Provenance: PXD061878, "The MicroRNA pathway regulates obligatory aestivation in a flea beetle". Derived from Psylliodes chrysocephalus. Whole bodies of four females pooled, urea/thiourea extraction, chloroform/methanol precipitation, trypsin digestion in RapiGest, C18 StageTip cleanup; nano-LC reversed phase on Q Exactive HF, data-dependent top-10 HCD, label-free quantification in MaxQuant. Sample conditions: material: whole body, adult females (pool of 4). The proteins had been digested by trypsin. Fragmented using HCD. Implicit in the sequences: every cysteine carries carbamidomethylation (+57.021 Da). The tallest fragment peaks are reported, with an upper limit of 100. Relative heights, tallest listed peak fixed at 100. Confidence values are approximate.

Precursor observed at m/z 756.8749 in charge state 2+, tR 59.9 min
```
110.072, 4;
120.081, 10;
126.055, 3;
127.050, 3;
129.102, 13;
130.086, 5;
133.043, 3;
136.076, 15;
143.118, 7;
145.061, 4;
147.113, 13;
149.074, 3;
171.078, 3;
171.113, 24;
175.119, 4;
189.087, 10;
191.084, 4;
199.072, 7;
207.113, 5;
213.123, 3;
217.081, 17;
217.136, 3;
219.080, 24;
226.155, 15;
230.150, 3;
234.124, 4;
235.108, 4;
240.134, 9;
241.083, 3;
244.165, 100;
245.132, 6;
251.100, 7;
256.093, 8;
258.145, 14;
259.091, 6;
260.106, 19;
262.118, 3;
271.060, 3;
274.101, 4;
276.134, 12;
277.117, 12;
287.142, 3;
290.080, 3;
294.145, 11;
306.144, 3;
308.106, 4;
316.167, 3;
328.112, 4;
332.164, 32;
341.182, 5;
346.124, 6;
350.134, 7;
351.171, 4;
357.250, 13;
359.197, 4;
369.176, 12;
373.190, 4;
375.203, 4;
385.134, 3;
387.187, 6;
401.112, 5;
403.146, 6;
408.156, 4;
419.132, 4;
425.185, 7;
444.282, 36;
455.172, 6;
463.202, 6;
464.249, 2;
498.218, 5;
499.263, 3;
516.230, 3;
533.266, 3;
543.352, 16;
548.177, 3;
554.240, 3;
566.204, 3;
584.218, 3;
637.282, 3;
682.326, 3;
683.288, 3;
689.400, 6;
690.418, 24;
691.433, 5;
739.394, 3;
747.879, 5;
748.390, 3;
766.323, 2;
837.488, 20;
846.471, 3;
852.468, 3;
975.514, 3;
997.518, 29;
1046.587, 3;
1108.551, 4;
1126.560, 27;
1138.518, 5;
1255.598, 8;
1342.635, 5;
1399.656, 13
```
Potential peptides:
1) LGSEECFFVSLPK, probability 99%
PTMs: only the fixed ones
Elemental formula: C69H105N15O21S
Mass error: +1.5 ppm
Share of listed intensity explained: 63%
Bonds covered: 12 of 12
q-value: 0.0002
Protein: Aminotransferase class I/classII large domain-containing protein (PSYICH_LOCUS2442, A0A9P0G679)
Organism: Psylliodes chrysocephalus
Ion assignments:
| m/z | ion |
|---|---|
| 147.113 | y(1) |
| 244.165 | y(2) |
| 357.250 | y(3) |
| 444.282 | y(4) |
| 543.352 | y(5) |
| 690.418 | y(6) |
| 837.488 | y(7) |
| 997.518 | y(8) |
| 499.263 | y(8)^2 |
| 1126.560 | y(9) |
| 1255.598 | y(10) |
| 1342.635 | y(11) |
| 1399.656 | y(12) |
| 171.113 | b(2) |
| 258.145 | b(3) |
| 387.187 | b(4) |
| 516.230 | b(5) |
| 129.102 | y(1)-H2O |
| 130.086 | y(1)-NH3 |
| 226.155 | y(2)-H2O |
| 1108.551 | y(9)-H2O |
| 240.134 | b(3)-H2O |
| 369.176 | b(4)-H2O |
| 498.218 | b(5)-H2O |
| 143.118 | a(2) |
| 230.150 | a(3) |
| 127.050 | int. GS-H2O |
| 145.061 | int. GS |
| 189.087 | int. SE-CO |
| 199.072 | int. SE-H2O |
| 217.081 | int. SE |
| 241.083 | int. EE-H2O |
| 256.093 | int. GSE-H2O |
| 259.091 | int. EE |
| 274.101 | int. GSE |
| 290.080 | int. EC |
| 308.106 | int. CF |
| 328.112 | int. SEE-H2O |
| 346.124 | int. SEE |
| 403.146 | int. GSEE |
| 455.172 | int. CFF |
| 554.240 | int. CFFV |
| 584.218 | int. ECFF |
| 120.081 | imm F |
| 133.043 | imm C(cam) |